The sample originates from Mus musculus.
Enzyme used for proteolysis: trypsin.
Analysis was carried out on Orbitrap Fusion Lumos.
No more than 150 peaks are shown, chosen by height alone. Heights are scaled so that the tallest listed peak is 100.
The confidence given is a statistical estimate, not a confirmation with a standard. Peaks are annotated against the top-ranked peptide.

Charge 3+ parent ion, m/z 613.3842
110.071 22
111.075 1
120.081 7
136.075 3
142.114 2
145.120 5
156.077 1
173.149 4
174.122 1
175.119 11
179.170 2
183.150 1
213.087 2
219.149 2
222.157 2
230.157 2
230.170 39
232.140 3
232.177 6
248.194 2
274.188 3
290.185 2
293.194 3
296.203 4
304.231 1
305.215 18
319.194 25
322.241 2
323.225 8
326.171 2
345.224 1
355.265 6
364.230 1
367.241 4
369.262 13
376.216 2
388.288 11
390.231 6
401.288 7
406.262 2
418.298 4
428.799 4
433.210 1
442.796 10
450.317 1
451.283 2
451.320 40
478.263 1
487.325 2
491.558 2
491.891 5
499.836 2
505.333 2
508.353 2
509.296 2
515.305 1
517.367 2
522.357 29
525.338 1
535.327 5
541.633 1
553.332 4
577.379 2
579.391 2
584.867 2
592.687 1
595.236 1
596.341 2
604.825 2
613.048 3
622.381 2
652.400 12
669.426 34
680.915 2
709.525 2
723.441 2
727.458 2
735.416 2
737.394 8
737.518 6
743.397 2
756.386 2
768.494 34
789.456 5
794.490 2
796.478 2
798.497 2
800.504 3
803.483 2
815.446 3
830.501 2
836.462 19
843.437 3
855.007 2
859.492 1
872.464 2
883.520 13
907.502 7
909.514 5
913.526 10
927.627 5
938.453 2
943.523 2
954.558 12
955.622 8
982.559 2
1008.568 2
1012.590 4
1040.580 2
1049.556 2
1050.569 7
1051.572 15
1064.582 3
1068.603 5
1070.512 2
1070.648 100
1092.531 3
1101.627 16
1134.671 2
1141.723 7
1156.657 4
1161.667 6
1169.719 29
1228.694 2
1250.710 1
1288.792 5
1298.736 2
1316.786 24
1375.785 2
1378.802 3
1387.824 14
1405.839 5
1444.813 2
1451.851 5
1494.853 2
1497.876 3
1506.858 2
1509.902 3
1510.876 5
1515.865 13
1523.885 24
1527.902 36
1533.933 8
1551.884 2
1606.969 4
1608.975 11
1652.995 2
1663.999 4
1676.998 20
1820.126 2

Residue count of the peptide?
Number of residues: 8.

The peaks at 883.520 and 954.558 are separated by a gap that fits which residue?
The separation is 71.038, consistent with alanine (A) at residue mass 71.037.

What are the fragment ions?
- 120.081: imm F
- 305.215: whole tag
- 369.262: b1++
- 433.210: internal FADV
- 442.796: b2++
- 451.320: y1
- 505.333: y2-NH3
- 522.357: y2
- 652.400: y3-NH3
- 669.426: y3
- 709.525: a1
- 737.518: b1
- 768.494: y4
- 883.520: y5
- 927.627: a3
- 954.558: y6
- 955.622: b3
- 1070.648: b4
- 1101.627: y7
- 1141.723: a5
- 1169.719: b5
- 1288.792: a6
- 1316.786: b6
- 1387.824: b7

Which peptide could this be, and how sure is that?
[TMTpro]-K[TMTpro]FADVFAK[TMTpro] (prob. 99%)

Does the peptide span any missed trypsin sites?
The sequence shows 1: after K1.

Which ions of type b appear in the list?
b1, b2, b3, b4, b5, b6 and b7.